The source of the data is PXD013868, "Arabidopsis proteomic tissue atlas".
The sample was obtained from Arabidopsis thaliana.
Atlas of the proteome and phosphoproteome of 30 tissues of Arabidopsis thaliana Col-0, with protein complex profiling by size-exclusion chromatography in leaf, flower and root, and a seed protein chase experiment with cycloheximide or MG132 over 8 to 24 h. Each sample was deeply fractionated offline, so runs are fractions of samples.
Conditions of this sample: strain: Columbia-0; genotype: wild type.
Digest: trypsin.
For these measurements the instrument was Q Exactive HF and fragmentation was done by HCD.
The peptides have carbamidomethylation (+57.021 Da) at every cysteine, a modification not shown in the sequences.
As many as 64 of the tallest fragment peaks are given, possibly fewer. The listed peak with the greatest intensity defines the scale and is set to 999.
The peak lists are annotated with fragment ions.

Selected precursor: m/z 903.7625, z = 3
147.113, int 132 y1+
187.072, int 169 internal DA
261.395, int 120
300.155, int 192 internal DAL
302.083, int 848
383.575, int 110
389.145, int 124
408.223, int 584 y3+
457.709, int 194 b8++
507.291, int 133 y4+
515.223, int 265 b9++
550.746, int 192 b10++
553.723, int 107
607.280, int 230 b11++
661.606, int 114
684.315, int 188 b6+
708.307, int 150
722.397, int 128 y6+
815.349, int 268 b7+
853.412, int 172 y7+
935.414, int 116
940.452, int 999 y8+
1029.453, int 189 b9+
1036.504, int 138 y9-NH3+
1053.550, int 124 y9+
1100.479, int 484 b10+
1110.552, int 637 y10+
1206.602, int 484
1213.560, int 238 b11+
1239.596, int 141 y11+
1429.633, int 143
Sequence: HNVGFEMVDALADAEGISMNTVNFK (confidence 0.99)
Error: +3.0 ppm | Order not fixed by the main ion series: H1-E6, A12-A14, N20-T21, N23-F24